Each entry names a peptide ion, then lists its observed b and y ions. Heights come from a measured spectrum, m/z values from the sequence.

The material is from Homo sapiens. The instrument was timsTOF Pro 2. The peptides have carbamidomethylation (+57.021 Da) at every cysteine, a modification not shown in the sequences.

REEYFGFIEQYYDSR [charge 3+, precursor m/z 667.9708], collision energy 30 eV
289.632 100 b_4++
377.178 46 y_3
540.241 58 y_4
703.305 90 y_5
782.347 80 b_6
831.363 96 y_6
929.415 44 b_7
960.406 46 y_7

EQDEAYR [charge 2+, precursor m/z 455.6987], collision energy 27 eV
338.182 67 y_2
373.135 11 b_3
409.219 55 y_3
502.178 9 b_4
538.262 38 y_4
653.289 100 y_5
781.348 17 y_6

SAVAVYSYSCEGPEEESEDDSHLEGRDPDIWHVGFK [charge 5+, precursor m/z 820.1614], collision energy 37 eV
258.145 92 b_3
329.182 87 b_4
351.203 23 y_3
428.250 100 b_5
443.750 77 y_7++
450.271 11 y_4
587.330 39 y_5
591.314 47 b_6
607.304 11 y_10++
678.346 35 b_7
713.865 54 y_12++
773.409 24 y_6
778.386 47 y_13++
834.928 50 y_14++
841.409 13 b_8
886.493 22 y_7
928.441 23 b_9
1001.520 24 y_8
1004.487 42 y_17++
1062.001 36 y_18++
1098.573 10 y_9

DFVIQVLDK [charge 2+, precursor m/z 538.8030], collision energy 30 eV
262.140 35 y_2
263.103 56 b_2
362.171 31 b_3
375.224 100 y_3
474.292 32 y_4
475.255 30 b_4
602.351 88 y_5
702.382 10 b_6
715.435 100 y_6
814.503 85 y_7
815.466 28 b_7

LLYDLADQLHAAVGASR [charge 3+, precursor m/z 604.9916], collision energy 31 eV
227.175 55 b_2
390.210 69 y_4
390.239 39 b_3
505.266 67 b_4
560.315 34 y_6
562.794 100 y_11++
598.313 92 y_12++
631.352 69 y_7
654.855 70 y_13++
712.368 44 y_14++
712.383 72 b_13++
768.411 34 y_8
793.900 56 y_15++
850.442 77 y_16++
881.495 44 y_9
1195.618 34 y_12

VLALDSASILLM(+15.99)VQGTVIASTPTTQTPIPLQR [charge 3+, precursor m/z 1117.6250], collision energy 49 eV
416.262 55 y_3
513.314 100 y_4
676.880 92 y_12++
723.451 100 y_6
870.493 20 b_9
952.557 20 y_8
983.577 45 b_10
1054.589 22 y_20++
1243.697 55 b_12

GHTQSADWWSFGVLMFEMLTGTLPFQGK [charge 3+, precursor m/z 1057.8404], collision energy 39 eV
479.261 76 y_4
576.314 80 y_5
652.278 83 b_11++
661.345 41 y_12++
680.789 85 b_12++
689.398 61 y_6
730.323 56 b_13++
790.446 39 y_7
847.467 67 y_8
852.385 100 b_15++
948.515 19 y_9
990.441 48 b_17++
1112.503 41 b_19++
1242.062 81 b_22++
1295.629 41 y_22++

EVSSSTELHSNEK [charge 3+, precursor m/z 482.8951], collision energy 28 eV
276.155 44 y_2
307.648 50 y_5++
390.198 13 y_3
428.712 68 y_7++
477.230 34 y_4
479.235 100 y_8++
522.751 79 y_9++
566.267 62 y_10++
586.265 57 b_11++
609.784 59 y_11++
614.289 78 y_5
659.318 53 y_12++
727.373 28 y_6
856.416 37 y_7
957.464 50 y_8
1044.496 28 y_9